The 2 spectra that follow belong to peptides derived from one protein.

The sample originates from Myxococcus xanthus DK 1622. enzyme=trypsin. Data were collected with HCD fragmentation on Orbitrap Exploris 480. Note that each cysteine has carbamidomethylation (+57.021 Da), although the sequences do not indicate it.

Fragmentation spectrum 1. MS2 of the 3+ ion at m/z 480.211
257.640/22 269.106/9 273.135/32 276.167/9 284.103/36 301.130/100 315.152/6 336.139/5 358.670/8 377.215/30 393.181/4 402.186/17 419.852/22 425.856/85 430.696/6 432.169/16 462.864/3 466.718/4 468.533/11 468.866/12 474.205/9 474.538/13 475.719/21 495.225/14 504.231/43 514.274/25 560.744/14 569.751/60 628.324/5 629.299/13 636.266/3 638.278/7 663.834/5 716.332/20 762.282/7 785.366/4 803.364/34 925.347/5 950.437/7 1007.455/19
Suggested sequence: YHMGFSSDHTTR, very high
Assigned peaks:
257.64: y4²⁺
269.11: internal-HM
273.14: a2
276.17: y2
301.13: b2
315.15: y5²⁺
336.14: internal-MGF
358.67: y6²⁺
377.22: y3
393.18: y7-H2O²⁺
402.19: y7²⁺
425.86: y11³⁺
432.17: b3
466.72: y8-H2O²⁺
474.21: prec-H2O³⁺
474.54: prec-NH3³⁺
475.72: y8²⁺
495.23: y9-H2O²⁺
504.23: y9²⁺
514.27: y4
560.74: y10-H2O²⁺
569.75: y10²⁺
629.30: y5
636.27: b5
638.28: y11²⁺
716.33: y6
803.36: y7
925.35: b8
950.44: y8
1007.46: y9

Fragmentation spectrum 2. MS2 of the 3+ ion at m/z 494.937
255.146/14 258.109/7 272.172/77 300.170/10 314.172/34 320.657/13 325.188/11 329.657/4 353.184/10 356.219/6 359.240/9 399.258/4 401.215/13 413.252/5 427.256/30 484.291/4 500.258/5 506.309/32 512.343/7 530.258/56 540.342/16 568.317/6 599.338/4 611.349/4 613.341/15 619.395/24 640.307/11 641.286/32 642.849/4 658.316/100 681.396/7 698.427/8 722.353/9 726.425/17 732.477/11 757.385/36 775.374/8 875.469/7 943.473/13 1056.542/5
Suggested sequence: LAELLWVQEEPR, very high
Assigned peaks:
255.15: y2-NH3
272.17: y2
300.17: internal-LW
314.17: b3
320.66: y5-H2O²⁺
356.22: internal-ELL
399.26: a4
401.22: y3
413.25: internal-LLW
427.26: b4
512.34: a5
530.26: y4
540.34: b5
640.31: y5-H2O
641.29: y5-NH3
658.32: y5
698.43: a6
726.43: b6
757.39: y6
943.47: y7
1056.54: y8
Another precursor seems to contribute: EGALLFLAR (2+), giving b3 258.11, y3 359.24, y4 506.31, y5 619.40, y6 732.48

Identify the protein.
oxoglutarate dehydrogenase (succinyl-transferring) (sucA, Q1CZK3).

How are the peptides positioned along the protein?
YHMGFSSDHTTR (313-324), LAELLWVQEEPR (887-898).

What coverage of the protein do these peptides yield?
Sequence coverage is 2% (24 of 963 residues).